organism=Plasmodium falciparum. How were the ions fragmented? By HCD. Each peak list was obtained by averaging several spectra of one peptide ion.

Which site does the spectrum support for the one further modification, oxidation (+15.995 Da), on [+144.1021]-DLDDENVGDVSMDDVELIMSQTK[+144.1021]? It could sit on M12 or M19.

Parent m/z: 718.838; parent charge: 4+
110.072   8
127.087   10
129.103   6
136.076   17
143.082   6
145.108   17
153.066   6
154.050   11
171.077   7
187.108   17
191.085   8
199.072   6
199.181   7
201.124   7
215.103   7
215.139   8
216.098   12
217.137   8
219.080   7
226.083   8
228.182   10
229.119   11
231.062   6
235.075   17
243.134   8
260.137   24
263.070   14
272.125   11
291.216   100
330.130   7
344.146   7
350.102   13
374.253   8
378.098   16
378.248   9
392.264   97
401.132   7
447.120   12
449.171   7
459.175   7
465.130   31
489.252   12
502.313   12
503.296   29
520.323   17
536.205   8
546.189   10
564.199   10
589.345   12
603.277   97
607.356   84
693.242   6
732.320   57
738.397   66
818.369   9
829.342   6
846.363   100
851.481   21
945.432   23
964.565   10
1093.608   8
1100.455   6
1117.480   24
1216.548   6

Compatible with y5 at 738.397, y6 at 851.481 and y7 at 964.565: M12. Not compatible: M19. Answer: M12 ([+144.1021]-DLDDENVGDVSM[+15.9949]DDVELIMSQTK[+144.1021]).

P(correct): 0.99
Fragment annotation:
145.108: whole tag
187.108: internal-VS
191.085: internal-MS-CO
201.124: internal-LD-CO
215.103: internal-DV
215.139: internal-EL-CO
216.098: internal-SQ
219.080: internal-MS
229.119: internal-LD
231.062: internal-DD
235.075: internal-SM[+15.9949]
243.134: internal-EL
260.137: b1
263.070: internal-M[+15.9949]D
272.125: internal-VGD
291.216: y1
330.130: internal-DDV
344.146: internal-LDD
350.102: internal-SM[+15.9949]D
374.253: y2-H2O
378.098: internal-M[+15.9949]DD
392.264: y2
449.171: internal-DVSM[+15.9949]
459.175: internal-DDVE
465.130: internal-SM[+15.9949]DD
502.313: y3-H2O
503.296: y3-NH3
520.323: y3
589.345: y4-H2O
603.277: b4
607.356: y4
732.320: b5
738.397: y5
818.369: a6
829.342: b6-NH3
846.363: b6
851.481: y6
945.432: b7
964.565: y7
1093.608: y8
1100.455: b9-NH3
1117.480: b9
1216.548: b10